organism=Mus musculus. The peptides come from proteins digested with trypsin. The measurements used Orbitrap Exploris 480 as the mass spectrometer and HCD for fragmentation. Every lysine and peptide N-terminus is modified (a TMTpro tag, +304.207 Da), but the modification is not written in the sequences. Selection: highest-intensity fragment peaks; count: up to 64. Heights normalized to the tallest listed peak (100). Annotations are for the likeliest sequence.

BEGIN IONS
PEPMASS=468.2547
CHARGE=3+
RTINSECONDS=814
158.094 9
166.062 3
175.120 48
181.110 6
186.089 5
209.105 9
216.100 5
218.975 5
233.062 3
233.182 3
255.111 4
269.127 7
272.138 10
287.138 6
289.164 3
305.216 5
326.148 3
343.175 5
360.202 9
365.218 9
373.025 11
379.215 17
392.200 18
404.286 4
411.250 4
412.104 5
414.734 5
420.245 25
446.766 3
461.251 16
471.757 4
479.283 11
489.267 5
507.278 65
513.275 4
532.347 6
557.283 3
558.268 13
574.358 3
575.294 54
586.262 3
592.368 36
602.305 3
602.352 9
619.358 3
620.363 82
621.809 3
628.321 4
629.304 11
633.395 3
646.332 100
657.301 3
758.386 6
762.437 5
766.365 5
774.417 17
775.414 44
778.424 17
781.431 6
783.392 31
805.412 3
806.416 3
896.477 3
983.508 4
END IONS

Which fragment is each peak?
- 646.33: y6
- 620.36: b3
- 507.28: b2
- 575.29: y5
- 175.12: y1
- 592.37: a3
- 783.39: y7
- 420.25: b1
- 392.20: y7++
- 379.22: b4++
- 461.25: y4
- 558.27: y5-NH3
- 479.28: a2
- 629.30: y6-NH3
- 272.14: y2-NH3
- 360.20: y3
- 602.35: b3-H2O
- 209.11: int(HA)
- 158.09: y1-NH3
- 269.13: int(ANT-H2O)
- 287.14: int(ANT)
- 181.11: int(HA-CO)
- 186.09: int(AN)
- 305.22: tag ion
- 489.27: b2-H2O
- 414.73: b5++
- 766.37: y7-NH3
- 216.10: int(NT)
- 343.18: y3-NH3
- 983.51: y9
- 628.32: y6-H2O
- 513.28: b7-H2O++
- 471.76: b6++
- 557.28: y5-H2O
- 896.48: y8
- 289.16: y2

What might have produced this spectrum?
DSLHANTANR
ID confidence: confident
Could also be: none

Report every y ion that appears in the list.
y1, y2, y3, y4, y5, y6, y7, y8 and y9.

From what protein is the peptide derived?
Voltage-dependent calcium channel gamma-2 subunit (Cacng2, O88602), residues 309 to 318.

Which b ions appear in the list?
b1, b2, b3, b4, b5 and b6.